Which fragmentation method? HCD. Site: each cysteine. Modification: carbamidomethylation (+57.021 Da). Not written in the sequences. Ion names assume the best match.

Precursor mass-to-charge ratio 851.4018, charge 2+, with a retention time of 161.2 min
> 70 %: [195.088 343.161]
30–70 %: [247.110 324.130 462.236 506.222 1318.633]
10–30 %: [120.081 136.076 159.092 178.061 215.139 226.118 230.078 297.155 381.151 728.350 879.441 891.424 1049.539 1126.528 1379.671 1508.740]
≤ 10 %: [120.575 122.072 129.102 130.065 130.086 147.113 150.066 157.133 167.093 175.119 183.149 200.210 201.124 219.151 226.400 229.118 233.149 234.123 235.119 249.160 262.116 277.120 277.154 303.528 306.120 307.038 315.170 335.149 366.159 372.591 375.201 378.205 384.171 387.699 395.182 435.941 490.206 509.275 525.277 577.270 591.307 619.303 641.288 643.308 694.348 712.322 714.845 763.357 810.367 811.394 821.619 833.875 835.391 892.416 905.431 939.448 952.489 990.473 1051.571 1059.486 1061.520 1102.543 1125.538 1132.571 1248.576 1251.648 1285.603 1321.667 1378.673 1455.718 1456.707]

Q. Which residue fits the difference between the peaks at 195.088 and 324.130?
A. gap=129.042; residue=glutamate (E); residue mass=129.043

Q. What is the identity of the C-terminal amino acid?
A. Methionine (M)

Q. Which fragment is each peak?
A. imm(W) = 159.092; a2 = 167.093; b2 = 195.088; y2 = 247.110; b3-H2O = 306.120; b3 = 324.130; y3-H2O = 366.159; b4 = 381.151; y3 = 384.171; internal WAH = 395.182; b6 = 577.270; y5 = 641.288; y6 = 712.322; b13^2 = 728.350; b7 = 763.357; y7 = 811.394; b8 = 891.424; y8 = 939.448; b9 = 990.473; b10 = 1061.520; y9 = 1125.538; b12 = 1318.633; y11 = 1321.667; y12 = 1378.673

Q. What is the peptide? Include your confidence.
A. GHEGPVWQVAWAHPM
Probability correct: 0.99

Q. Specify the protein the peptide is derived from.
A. Protein SEC13 homolog (SEC13, P55735), residues 55 to 69.

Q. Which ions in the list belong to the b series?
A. b2, b3, b4, b6, b7, b8, b9, b10, b12 and b13.

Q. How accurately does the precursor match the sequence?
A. The calculated value is m/z 851.4014, and the resulting error is +0.5 ppm.